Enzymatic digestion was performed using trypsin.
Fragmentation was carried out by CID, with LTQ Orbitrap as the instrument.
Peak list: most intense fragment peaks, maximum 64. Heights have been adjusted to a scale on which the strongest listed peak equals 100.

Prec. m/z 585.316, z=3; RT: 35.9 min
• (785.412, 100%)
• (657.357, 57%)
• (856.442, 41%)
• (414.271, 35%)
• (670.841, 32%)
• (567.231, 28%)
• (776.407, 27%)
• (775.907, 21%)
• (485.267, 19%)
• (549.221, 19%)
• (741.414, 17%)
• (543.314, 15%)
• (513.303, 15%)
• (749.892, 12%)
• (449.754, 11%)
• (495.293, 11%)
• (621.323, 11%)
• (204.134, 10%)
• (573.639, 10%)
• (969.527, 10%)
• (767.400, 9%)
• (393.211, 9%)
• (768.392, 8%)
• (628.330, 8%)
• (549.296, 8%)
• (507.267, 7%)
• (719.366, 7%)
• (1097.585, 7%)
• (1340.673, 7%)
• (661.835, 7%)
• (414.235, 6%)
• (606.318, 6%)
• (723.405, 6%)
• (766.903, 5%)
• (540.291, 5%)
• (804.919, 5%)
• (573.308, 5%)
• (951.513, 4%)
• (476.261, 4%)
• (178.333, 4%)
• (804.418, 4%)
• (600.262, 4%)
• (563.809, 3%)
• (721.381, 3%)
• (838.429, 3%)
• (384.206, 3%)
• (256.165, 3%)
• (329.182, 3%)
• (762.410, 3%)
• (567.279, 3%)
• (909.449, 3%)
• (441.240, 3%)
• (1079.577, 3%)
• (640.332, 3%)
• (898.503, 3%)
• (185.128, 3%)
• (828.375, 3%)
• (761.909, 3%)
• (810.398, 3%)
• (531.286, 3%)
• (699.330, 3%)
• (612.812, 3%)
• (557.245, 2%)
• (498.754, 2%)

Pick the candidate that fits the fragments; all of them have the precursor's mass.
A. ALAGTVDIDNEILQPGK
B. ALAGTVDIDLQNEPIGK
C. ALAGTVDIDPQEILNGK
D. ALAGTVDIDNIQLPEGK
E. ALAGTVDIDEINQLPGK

(B)

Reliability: 0.99
Annotation: {"b2+": 185.128, "y2+": 204.134, "b3+": 256.165, "y6++": 329.182, "y7-H2O++": 384.206, "y7++": 393.211, "b5+": 414.235, "y4+": 414.271, "y8-NH3++": 441.240, "y8++": 449.754, "b6-H2O+": 495.293, "y9-NH3++": 498.754, "y9++": 507.267, "b6+": 513.303, "y5+": 543.314, "y10++": 563.809, "y11-NH3++": 612.812, "y11++": 621.323, "b7+": 628.330, "y6-NH3+": 640.332, "y6+": 657.357, "y13++": 721.381, "b8-H2O+": 723.405, "b8+": 741.414, "y14++": 749.892, "y7-H2O+": 767.400, "y7-NH3+": 768.392, "y15-H2O++": 776.407, "y7+": 785.412, "b9-H2O+": 838.429, "b9+": 856.442, "y8+": 898.503, "b10-H2O+": 951.513, "b10+": 969.527, "b11-H2O+": 1079.577, "b11+": 1097.585, "b13+": 1340.673}